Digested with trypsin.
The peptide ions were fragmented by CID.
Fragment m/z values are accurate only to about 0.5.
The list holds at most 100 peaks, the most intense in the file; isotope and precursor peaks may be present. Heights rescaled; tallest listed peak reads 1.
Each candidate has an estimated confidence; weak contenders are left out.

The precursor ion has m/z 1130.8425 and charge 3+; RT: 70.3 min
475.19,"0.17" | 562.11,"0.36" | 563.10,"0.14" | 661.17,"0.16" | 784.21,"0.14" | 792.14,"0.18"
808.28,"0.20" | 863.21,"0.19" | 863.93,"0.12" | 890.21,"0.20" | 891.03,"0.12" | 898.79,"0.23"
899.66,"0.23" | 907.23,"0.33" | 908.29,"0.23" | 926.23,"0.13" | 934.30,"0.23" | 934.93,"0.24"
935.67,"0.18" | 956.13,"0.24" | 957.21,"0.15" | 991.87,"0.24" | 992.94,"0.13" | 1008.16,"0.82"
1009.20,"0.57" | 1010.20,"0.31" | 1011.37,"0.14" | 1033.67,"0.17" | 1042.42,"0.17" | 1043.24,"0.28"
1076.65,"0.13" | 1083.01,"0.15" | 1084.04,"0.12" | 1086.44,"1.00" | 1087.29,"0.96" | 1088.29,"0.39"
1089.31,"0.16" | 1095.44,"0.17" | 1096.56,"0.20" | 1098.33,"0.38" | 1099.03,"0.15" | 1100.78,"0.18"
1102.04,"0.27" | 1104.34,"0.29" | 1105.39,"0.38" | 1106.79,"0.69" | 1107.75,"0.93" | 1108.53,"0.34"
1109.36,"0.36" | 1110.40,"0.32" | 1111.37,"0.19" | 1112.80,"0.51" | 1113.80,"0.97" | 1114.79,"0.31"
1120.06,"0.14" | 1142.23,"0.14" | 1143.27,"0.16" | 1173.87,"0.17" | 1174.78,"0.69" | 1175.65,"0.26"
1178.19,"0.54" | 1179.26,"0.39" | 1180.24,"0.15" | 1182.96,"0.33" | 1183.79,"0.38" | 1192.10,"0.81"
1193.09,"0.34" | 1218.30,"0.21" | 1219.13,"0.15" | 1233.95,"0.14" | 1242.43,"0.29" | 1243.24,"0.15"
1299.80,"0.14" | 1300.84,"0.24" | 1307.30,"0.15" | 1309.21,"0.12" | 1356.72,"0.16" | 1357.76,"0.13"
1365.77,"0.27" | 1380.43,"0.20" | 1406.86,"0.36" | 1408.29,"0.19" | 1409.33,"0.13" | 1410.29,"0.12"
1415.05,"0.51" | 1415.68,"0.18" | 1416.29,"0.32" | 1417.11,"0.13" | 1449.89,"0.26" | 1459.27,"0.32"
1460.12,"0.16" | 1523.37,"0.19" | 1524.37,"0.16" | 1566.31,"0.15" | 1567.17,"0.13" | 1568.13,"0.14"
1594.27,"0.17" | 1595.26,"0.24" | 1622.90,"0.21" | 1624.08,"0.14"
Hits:
* IHYM[Oxidation]APNIYC[Carbamidomethyl]C[Carbamidomethyl]GAGTAADTEAVTDMVSSQLK [0.99]
Mods: oxidation on M4, carbamidomethylation on C10 and carbamidomethylation on C11; Molecular formula: C142H224N38O50S4; Precursor error: +0.6 ppm; Intensity explained: 35%; Cleavages seen: 19 of 30; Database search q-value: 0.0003; Observed mass: 3389.506 Da; Stretches of unproven order: I1-M4, P6-I8, Y9-A13, G14-T15, S28-Q29
Fragment annotation: 475.19 (y(4)); 562.11 (y(5)); 661.17 (y(6)); 792.14 (y(7)); 907.23 (y(8)); 1008.16 (y(9)); 1178.19 (y(11)); 1307.30 (y(12)); 1523.37 (y(14)); 1218.30 (y(23)(2+)); 1380.43 (y(26)(2+)); 1415.68 (y(27)(2+)); 956.13 (b(8)); 784.21 (b(13)(2+)); 863.21 (b(15)(2+)); 898.79 (b(16)(2+)); 934.30 (b(17)(2+)); 991.87 (b(18)(2+)); 1042.42 (b(19)(2+)); 1106.79 (b(20)(2+)); 1142.23 (b(21)(2+)); 1192.10 (b(22)(2+)); 1242.43 (b(23)(2+)); 1299.80 (b(24)(2+)); 1365.77 (b(25)(2+)); 1415.05 (b(26)(2+)); 1566.31 (b(29)(2+)); 1622.90 (b(30)(2+)); 563.10 (y(5) 13C); 908.29 (y(8) 13C); 957.21 (b(8) 13C); 1009.20 (y(9) 13C); 1179.26 (y(11) 13C); 1524.37 (y(14) 13C)